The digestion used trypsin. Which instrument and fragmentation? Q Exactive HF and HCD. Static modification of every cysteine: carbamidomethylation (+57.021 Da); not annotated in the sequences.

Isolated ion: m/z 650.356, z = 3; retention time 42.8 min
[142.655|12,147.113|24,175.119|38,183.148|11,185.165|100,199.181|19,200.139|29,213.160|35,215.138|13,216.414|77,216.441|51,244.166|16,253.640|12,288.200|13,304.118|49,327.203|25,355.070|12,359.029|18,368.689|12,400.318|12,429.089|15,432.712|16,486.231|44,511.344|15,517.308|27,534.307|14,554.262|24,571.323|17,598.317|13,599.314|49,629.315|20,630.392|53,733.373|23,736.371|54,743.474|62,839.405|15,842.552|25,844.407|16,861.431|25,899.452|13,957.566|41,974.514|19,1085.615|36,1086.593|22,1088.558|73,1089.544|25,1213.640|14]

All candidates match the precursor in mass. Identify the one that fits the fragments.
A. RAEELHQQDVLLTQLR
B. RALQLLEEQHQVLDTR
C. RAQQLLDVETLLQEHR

Answer: A

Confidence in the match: 0.99
Annotated peaks: y1 at 175.119 | y2 at 288.200 | y4 at 517.308 | y5 at 630.392 | y6 at 743.474 | y7 at 842.552 | y8 at 957.566 | y9 at 1085.615 | b4 at 486.231 | b5 at 599.314 | b6 at 736.371 | b6++ at 368.689 | b7++ at 432.712 | b9++ at 554.262 | y9-H2O++ at 534.307